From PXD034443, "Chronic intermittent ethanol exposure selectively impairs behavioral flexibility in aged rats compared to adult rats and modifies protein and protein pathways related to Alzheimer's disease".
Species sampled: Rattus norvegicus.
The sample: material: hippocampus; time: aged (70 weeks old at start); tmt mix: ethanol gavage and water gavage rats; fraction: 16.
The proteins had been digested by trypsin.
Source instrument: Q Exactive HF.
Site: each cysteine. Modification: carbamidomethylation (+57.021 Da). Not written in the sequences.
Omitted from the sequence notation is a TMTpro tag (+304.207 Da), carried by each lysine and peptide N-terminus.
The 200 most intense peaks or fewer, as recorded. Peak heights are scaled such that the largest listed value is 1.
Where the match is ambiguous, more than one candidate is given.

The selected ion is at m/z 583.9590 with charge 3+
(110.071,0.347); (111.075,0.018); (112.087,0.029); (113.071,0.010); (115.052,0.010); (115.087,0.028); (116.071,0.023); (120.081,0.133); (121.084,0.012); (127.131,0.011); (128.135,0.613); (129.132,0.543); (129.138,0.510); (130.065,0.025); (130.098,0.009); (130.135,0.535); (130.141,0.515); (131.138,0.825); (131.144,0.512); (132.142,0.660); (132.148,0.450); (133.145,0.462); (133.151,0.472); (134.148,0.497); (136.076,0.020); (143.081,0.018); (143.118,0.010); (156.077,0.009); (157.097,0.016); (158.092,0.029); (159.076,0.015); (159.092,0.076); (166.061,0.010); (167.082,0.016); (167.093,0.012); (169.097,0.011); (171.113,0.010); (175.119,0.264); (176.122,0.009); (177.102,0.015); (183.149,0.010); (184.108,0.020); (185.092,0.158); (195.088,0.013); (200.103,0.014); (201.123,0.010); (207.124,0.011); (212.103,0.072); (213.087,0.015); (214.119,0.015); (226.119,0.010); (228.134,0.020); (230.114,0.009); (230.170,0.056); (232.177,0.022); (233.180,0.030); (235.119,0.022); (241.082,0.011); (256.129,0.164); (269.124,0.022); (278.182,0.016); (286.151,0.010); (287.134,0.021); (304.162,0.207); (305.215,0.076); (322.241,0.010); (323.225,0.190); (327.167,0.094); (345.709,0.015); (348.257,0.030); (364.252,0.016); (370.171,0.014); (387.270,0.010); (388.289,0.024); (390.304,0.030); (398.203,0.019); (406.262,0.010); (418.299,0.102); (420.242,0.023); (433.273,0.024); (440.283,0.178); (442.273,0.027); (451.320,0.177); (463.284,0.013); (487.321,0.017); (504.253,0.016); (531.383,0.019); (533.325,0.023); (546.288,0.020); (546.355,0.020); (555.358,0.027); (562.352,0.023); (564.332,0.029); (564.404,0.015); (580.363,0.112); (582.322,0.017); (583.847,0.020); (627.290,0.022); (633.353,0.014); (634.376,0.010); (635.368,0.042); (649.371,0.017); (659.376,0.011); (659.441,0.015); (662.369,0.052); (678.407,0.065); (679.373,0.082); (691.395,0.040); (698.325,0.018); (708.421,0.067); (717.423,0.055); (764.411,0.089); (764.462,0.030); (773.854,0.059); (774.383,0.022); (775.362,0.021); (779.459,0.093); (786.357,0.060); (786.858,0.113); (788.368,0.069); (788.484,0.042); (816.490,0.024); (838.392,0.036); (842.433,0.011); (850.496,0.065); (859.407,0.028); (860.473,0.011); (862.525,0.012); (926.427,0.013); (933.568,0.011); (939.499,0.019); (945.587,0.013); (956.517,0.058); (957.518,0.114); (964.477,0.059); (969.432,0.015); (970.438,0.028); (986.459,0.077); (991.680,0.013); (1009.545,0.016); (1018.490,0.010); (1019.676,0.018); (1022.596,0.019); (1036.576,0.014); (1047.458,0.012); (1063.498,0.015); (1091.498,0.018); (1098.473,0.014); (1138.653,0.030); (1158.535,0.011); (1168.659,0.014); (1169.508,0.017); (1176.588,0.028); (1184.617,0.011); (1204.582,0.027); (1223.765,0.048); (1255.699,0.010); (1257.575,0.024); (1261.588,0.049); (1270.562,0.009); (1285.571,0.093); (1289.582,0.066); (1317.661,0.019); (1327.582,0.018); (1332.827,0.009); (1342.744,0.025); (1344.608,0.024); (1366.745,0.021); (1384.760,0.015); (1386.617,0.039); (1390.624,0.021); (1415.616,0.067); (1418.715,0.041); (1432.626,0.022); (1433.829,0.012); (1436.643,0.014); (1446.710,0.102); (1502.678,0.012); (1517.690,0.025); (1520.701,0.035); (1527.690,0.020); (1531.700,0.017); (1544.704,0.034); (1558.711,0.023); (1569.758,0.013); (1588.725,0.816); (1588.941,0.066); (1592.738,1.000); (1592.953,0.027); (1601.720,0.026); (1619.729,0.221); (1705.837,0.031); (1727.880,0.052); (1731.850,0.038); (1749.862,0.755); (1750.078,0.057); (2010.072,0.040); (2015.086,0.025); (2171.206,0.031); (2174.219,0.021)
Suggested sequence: TGTAEMSSILEER and a sodium ion in place of a proton (+21.982 Da), position not fixed by the fragments [40%]; none of these [60%]
Measured neutral mass: 1748.855 Da
Labelled peaks: 112.087 -> imm. R-NH3; 127.131 -> reporter; 128.135 -> reporter; 129.132 -> reporter; 129.138 -> reporter; 130.135 -> reporter; 130.141 -> reporter; 131.138 -> reporter; 131.144 -> reporter; 132.142 -> reporter; 132.148 -> reporter; 133.145 -> reporter; 133.151 -> reporter; 134.148 -> reporter; 158.092 -> y1-NH3; 175.119 -> y1; 176.122 -> y1 isotope; 286.151 -> y2-H2O; 287.134 -> y2-NH3; 304.162 -> y2; 305.215 -> cleaved tag; 406.262 -> b1; 463.284 -> b2; 546.288 -> y4; 564.332 -> b3; 635.368 -> b4; 659.376 -> y5; 964.477 -> y8; 986.459 -> b7-H2O; 1063.498 -> a8; 1091.498 -> b8; 1098.473 -> y9-NH3; 1169.508 -> y10-NH3; 1176.588 -> a9; 1204.582 -> b9; 1270.562 -> y11-NH3; 1317.661 -> b10; 1327.582 -> y12-NH3; 1344.608 -> y12; 1418.715 -> a11; 1446.710 -> b11; 1749.862 -> precursor